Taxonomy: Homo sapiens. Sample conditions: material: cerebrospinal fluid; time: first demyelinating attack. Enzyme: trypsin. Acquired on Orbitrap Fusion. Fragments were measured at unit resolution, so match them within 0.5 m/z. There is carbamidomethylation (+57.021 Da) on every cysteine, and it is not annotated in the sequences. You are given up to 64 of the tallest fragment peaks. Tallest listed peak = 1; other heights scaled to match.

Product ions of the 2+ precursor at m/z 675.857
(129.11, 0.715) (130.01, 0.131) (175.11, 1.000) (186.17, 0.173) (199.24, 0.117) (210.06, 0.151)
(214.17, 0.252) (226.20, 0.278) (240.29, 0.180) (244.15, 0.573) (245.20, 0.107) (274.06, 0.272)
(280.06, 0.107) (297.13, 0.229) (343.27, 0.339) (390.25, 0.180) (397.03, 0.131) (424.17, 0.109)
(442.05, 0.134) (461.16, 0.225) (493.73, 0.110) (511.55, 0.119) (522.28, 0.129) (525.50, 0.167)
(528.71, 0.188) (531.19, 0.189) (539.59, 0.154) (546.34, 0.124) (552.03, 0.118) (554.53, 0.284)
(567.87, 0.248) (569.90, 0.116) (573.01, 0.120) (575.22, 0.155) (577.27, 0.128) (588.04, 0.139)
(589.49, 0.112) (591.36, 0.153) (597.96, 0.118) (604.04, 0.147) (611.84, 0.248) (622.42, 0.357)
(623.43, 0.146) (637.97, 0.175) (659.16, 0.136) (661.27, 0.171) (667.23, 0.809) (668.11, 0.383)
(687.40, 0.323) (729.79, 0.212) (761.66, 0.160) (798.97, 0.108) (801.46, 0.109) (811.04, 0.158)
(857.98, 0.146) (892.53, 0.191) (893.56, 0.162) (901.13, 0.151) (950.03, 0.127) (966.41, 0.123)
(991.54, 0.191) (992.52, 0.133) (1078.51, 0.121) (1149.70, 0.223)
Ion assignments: 175.11 y1+; 274.06 y2+; 525.50 y4+; 622.42 y5+; 554.53 y9++; 244.15 b2+; 343.27 b3+; 892.53 y7-NH3+; 991.54 y8-NH3+; 226.20 b2-H2O+; 424.17 b4-H2O+; 667.23 p-H2O++; 623.43 y5+ 13C; 992.52 y8-NH3+ 13C
Match: ENVVMRPNHVR - confident, 99%
Modifications: none
Molecular formula: C56H95N21O16S
Explained intensity: 36%
Backbone bonds with an ion: 6 of 10
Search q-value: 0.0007
Source protein: WAP, Kazal, immunoglobulin, Kunitz and NTR domain-containing protein 2 (WFIKKN2, Q8TEU8)
Neutral mass: 1349.699 Da
Order not shown by the fragments: E1-N2, V4-R6, N8-H9